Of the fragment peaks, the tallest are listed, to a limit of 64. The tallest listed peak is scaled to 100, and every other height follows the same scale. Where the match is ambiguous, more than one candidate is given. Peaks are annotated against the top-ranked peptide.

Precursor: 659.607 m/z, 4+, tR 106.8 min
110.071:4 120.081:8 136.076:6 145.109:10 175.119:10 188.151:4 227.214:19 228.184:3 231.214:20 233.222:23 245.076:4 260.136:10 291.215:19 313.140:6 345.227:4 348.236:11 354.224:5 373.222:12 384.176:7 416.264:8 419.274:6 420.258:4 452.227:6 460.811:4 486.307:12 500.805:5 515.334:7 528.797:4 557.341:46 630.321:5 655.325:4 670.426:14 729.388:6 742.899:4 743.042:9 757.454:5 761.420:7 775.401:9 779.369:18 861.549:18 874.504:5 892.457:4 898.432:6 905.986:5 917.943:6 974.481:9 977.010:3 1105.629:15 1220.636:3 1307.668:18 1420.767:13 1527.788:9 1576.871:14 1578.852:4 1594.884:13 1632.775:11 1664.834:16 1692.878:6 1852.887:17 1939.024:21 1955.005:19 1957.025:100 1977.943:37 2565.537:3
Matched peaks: y1 (175.119), y6 (861.549), y8 (1105.629), y9 (1220.636), y10 (1307.668), y11 (1420.767), y12(2+) (775.401), y13 (1664.834), y14(2+) (898.432), y15 (1852.887), b1 (260.136), b2 (373.222), b3 (486.307), b4 (557.341), b5 (670.426), y15-H2O(2+) (917.943), y16-H2O(2+) (974.481), a2 (345.227), whole tag (145.109)
Putative peptide: (+144.10)-DIIAILGMDELSDEDK(+144.10)LAVMR
Conf.: fairly confident, 90%
Also possible: nothing close
Mods: an iTRAQ 4-plex tag on the N-terminus and an iTRAQ 4-plex tag on K16
Chemical formula: C108[13C]6H195N27[15N]2O37S2
Theoretical neutral mass: 2634.3852 Da
Backbone bonds with an ion: 15 of 20
Protein's organism: Neisseria gonorrhoeae
Order not fixed by the main ion series: E14-D15, K16-M20

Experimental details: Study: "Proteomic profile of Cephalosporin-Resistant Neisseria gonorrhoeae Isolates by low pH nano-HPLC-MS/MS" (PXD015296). The sample analysed here came from Neisseria gonorrhoeae. Recorded for this sample: material: cells; medium: GC agar; time: 20 h growth; extract: whole-cell lysate, tryptic peptides; itraq channels: reference strain ATCC 49226 (114) and three cephalosporin-resistant clinical isolates (115, 116, 117). Digest: trypsin. Note that the instrument was Q Exactive.